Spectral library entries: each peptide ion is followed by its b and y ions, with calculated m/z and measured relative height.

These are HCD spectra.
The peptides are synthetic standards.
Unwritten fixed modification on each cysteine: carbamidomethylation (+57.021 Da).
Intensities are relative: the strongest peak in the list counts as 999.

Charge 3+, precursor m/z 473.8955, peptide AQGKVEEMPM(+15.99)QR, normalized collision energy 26
175.119 28 y1
200.103 145 b2
257.124 7 b3
274.136 488 y4++
303.178 34 y2
307.169 5 b6++
339.657 45 y5++
371.690 57 b7++
385.219 17 b4
437.210 8 b8++
450.213 75 y3
547.266 999 y4
582.281 22 y9++
610.792 457 y10++
613.330 38 b6
674.821 58 y11++
678.306 101 y5
742.373 388 b7
807.349 66 y6
873.413 80 b8
936.391 87 y7
1035.460 78 y8

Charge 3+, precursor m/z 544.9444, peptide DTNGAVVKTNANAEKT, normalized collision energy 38
120.066 500 y1
217.082 999 b2
248.160 845 y2
331.125 34 b3
377.203 163 y3
388.146 199 b4
448.240 132 y4
459.183 72 b5
488.757 299 y9++
536.275 44 b11++
538.291 290 y10++
562.283 184 y5
587.825 201 y11++
623.344 90 y12++
633.320 143 y6
651.854 147 y13++
708.876 132 y14++
747.363 241 y7
848.411 549 y8
976.506 372 y9
1075.574 199 y10
1174.643 75 y11

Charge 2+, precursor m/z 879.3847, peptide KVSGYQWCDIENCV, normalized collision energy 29
118.086 22 y1
228.171 82 b2
278.117 999 y2
315.203 92 b3
372.224 28 b4
392.160 319 y3
425.216 12 b7++
521.202 99 y4
535.287 243 b5
562.745 136 b9++
619.287 56 b10++
634.286 36 y5
663.346 376 b6
683.808 74 b11++
740.830 52 b12++
820.845 283 b13++
849.425 333 b7
909.344 26 y7
1009.456 183 b8
1095.423 37 y8
1124.483 410 b9
1237.567 346 b10
1366.610 239 b11
1480.653 64 b12

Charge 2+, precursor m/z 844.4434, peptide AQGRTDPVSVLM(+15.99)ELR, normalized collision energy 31
175.119 145 y1
200.103 33 b2
288.203 211 y2
413.226 45 b4
417.246 20 y3
629.300 999 b6
776.433 20 y6
825.421 40 b8
863.466 24 y7
1011.522 34 b10
1059.587 371 y9
1124.606 30 b11
1275.661 24 y11
1400.684 56 b13
1513.768 30 b14

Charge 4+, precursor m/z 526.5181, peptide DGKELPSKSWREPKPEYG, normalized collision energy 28
173.056 65 b2
239.103 522 y2
301.151 102 b3
320.669 91 b6++
428.895 54 b11+++
430.193 192 b4
459.570 95 y11+++
465.198 106 y4
471.909 165 b12+++
504.260 69 b13+++
520.932 779 y13+++
543.277 469 b5
546.958 180 b14+++
558.626 276 y14+++
581.288 112 y9++
601.641 312 y15+++
622.323 999 b16+++
624.804 643 y10++
644.339 253 y16+++
663.346 271 y17+++
676.678 133 b17+++
688.852 165 y11++
690.346 110 y6
727.362 60 b7
732.367 351 y12++
780.894 277 y13++

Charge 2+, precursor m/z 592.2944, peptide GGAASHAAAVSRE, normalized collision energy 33
115.050 11 b2
186.087 255 b3
257.124 117 b4
304.162 32 y2
344.156 81 b5
391.194 175 y3
420.720 621 y8++
464.236 350 y9++
481.215 266 b6
490.262 145 y4
499.754 216 y10++
518.768 133 b12++
535.273 132 y11++
552.253 305 b7
561.299 304 y5
563.784 86 y12++
623.290 137 b8
632.336 764 y6
694.327 94 b9
703.373 999 y7
793.395 89 b10
840.432 414 y8
880.427 16 b11
927.464 331 y9
998.501 62 y10
1069.538 8 y11

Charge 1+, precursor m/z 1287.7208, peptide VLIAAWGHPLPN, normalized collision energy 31
213.160 44 b2
230.114 378 y2
326.244 79 b3
343.198 62 y3
397.281 68 b4
440.250 225 y4
468.318 165 b5
577.309 181 y5
634.331 197 y6
654.397 119 b6
711.419 340 b7
848.478 999 b8
891.447 95 y8
945.531 205 b9
962.484 68 y9
1058.615 545 b10
1075.568 48 y10

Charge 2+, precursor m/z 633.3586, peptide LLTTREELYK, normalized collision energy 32
147.113 850 y1
227.175 281 b2
310.176 705 y2
328.223 40 b3
422.232 84 b7++
423.260 173 y3
478.774 32 b8++
520.275 208 y8++
552.303 64 y4
576.817 279 y9++
585.372 51 b5
681.345 32 y5
714.414 84 b6
837.446 40 y6
843.457 837 b7
938.494 139 y7
956.541 999 b8
1039.542 694 y8
1119.604 647 b9
1152.626 132 y9

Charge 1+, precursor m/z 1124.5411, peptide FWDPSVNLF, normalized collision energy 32
279.170 92 y2
334.155 432 b2
393.213 88 y3
449.182 999 b3
492.282 60 y4
633.267 104 b5
676.366 557 y6
732.335 319 b6
846.378 145 b7
959.462 77 b8